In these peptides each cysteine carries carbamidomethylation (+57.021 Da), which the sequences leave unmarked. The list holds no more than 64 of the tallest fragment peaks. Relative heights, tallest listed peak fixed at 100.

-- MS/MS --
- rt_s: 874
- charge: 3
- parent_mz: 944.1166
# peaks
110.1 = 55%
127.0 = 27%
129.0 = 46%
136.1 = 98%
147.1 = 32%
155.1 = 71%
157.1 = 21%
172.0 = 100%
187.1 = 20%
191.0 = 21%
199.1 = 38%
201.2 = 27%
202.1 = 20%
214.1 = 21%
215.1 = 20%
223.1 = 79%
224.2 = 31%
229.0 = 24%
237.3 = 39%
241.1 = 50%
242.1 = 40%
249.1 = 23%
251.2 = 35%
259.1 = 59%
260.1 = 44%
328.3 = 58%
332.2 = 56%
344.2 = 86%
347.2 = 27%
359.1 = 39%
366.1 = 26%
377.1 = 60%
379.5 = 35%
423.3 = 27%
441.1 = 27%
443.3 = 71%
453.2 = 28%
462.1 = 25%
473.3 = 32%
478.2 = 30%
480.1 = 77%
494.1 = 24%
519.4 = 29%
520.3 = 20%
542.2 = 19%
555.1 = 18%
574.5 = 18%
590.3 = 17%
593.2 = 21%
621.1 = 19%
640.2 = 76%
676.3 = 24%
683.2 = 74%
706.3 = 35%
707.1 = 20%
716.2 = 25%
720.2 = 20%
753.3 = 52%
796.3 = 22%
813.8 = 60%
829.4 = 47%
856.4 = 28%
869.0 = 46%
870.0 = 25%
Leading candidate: GNSYDVEVVLQHVDTGNSYLCGYLK (90%)
Mods: only the fixed ones | Molecular formula: C124H188N32O42S | Matched intensity: 33% | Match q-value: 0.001 | Neutral mass: 2829.328 Da | Residues the ladder does not order: G1-N2, Y4-Q11, H12-T15, G16-Y19
Marked peaks: 110.1 [imm(H)]; 129.0 [y(1)-H2O]; 136.1 [imm(Y)]; 147.1 [y(1)]; 172.0 [b(2)]; 241.1 [b(3)-H2O or y(4)++]; 259.1 [b(3)]; 260.1 [y(2)]; 423.3 [y(3)]; 480.1 [y(4)]; 640.2 [y(5)]; 753.3 [y(6)]; 813.8 [y(14)++]; 829.4 [b(15)++]

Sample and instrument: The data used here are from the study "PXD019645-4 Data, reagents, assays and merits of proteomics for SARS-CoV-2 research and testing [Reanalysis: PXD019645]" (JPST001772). Cell lysates digested, fractionated, analysed by LC-MS/MS on an Orbitrap Fusion Lumos. For digestion, trypsin was used. Measured on Orbitrap Fusion Lumos. Low-resolution MS/MS; allow 0.5 m/z on fragment masses.